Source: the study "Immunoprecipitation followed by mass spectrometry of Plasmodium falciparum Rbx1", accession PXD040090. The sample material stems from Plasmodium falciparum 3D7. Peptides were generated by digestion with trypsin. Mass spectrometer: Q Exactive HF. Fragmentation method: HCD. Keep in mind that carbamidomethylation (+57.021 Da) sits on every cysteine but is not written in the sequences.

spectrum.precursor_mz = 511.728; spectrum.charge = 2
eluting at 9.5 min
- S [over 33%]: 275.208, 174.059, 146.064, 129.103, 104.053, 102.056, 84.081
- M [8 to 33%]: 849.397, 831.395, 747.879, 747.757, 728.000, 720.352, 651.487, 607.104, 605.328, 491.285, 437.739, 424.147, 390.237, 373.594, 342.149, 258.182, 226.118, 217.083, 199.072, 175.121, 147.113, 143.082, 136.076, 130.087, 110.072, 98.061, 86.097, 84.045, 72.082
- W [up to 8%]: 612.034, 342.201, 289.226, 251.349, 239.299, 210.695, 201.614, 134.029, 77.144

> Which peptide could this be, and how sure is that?
(ac)-MEDNTDKK (very strong)

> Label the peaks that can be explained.
146.064 = a(1); 129.103 = y(1)-H2O; 104.053 = M immonium; 84.081 = K-NH3 immonium; 174.059 = b(1); 102.056 = E immonium; 275.208 = y(2); 849.397 = y(7); 720.352 = y(6); 84.045 = E-H2O immonium; 147.113 = y(1); 130.087 = y(1)-NH3; 605.328 = y(5); 390.237 = y(3); 831.395 = y(7)-H2O; 491.285 = y(4); 258.182 = y(2)-NH3; 217.083 = int. TD; 199.072 = int. TD-H2O

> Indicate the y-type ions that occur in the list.
y1, y2, y3, y4, y5, y6 and y7.